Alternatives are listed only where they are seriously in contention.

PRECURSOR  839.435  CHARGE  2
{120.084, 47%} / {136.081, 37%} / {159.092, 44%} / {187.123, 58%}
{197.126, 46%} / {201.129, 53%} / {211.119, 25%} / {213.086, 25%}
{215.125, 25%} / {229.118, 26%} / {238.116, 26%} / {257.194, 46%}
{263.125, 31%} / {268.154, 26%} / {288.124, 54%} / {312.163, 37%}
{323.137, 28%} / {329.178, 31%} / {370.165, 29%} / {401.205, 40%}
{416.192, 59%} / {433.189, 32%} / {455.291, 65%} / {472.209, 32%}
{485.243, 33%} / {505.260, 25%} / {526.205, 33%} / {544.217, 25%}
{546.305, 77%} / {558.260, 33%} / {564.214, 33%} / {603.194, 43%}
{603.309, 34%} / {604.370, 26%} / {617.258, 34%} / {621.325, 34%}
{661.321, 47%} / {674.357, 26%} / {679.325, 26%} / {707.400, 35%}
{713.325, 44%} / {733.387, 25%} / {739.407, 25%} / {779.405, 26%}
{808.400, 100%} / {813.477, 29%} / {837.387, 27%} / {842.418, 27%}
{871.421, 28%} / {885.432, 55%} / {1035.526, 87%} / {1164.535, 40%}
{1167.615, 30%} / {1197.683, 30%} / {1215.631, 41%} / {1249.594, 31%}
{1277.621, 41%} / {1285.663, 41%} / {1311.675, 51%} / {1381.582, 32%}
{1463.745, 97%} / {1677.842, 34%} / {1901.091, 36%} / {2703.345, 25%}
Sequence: ITADLENIFDWNVK
Estimated confidence: fairly confident
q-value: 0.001 | Protein match: Signal peptidase complex subunit 3 (SPCS3, P61009) | Residues: 70-83 | Organism: Homo sapiens
Peak assignments:
{120.084, 47%} = ? / {136.081, 37%} = ? / {159.092, 44%} = W immonium / {187.123, 58%} = ?
{197.126, 46%} = b2-H2O / {201.129, 53%} = ? / {211.119, 25%} = ? / {213.086, 25%} = ?
{215.125, 25%} = ? / {229.118, 26%} = ? / {238.116, 26%} = ? / {257.194, 46%} = ?
{263.125, 31%} = ? / {268.154, 26%} = ? / {288.124, 54%} = ? / {312.163, 37%} = ?
{323.137, 28%} = ? / {329.178, 31%} = ? / {370.165, 29%} = ? / {401.205, 40%} = b4
{416.192, 59%} = ? / {433.189, 32%} = ? / {455.291, 65%} = ? / {472.209, 32%} = ?
{485.243, 33%} = ? / {505.260, 25%} = ? / {526.205, 33%} = ? / {544.217, 25%} = ?
{546.305, 77%} = y4 / {558.260, 33%} = ? / {564.214, 33%} = ? / {603.194, 43%} = ?
{603.309, 34%} = ? / {604.370, 26%} = ? / {617.258, 34%} = ? / {621.325, 34%} = ?
{661.321, 47%} = ? / {674.357, 26%} = ? / {679.325, 26%} = ? / {707.400, 35%} = ?
{713.325, 44%} = ? / {733.387, 25%} = ? / {739.407, 25%} = ? / {779.405, 26%} = ?
{808.400, 100%} = y6 / {813.477, 29%} = ? / {837.387, 27%} = ? / {842.418, 27%} = ?
{871.421, 28%} = ? / {885.432, 55%} = ? / {1035.526, 87%} = y8 / {1164.535, 40%} = ?
{1167.615, 30%} = ? / {1197.683, 30%} = ? / {1215.631, 41%} = ? / {1249.594, 31%} = ?
{1277.621, 41%} = ? / {1285.663, 41%} = ? / {1311.675, 51%} = ? / {1381.582, 32%} = ?
{1463.745, 97%} = ? / {1677.842, 34%} = parent / {1901.091, 36%} = ? / {2703.345, 25%} = ?

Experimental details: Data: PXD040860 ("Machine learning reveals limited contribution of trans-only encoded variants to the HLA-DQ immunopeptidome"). Taxonomy: Homo sapiens. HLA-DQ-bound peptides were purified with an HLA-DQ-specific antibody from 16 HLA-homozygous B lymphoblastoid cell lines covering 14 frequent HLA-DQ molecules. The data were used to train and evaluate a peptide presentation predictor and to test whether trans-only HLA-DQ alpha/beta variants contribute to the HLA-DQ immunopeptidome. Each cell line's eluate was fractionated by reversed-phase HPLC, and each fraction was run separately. Sample conditions: run type: fraction series; strain: IHW09063; material: HLA-homozygous B lymphoblastoid cells; medium: RPMI with 15% fetal bovine serum and sodium pyruvate; extract: HLA-DQ-bound peptides (SPVL3 antibody affinity eluate); fraction: RP-HPLC fraction 26. Keep in mind that nobody digested this sample with a protease before measuring it. Data were collected on TripleTOF 5600.